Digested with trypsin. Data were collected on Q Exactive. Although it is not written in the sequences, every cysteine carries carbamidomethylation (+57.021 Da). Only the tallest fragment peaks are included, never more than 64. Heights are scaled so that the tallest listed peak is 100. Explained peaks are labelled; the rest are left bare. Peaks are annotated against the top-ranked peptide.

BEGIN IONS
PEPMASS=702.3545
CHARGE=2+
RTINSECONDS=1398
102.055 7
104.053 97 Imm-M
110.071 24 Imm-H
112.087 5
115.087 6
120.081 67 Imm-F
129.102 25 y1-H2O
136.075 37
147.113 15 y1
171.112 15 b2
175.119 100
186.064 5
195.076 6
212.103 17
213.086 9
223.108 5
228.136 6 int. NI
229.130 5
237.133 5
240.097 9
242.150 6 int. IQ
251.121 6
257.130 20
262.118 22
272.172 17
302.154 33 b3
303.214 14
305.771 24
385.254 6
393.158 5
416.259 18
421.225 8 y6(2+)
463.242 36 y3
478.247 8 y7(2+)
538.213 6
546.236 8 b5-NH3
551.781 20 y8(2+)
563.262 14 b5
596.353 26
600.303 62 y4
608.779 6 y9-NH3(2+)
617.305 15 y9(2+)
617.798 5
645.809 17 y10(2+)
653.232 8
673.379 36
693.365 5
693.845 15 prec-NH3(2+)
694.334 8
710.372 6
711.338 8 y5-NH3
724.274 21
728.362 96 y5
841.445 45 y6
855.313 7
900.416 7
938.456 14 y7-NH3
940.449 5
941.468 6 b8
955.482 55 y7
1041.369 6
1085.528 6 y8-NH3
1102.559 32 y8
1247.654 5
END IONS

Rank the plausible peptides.
LGMFNIQHCK[+27.9949]K - 90%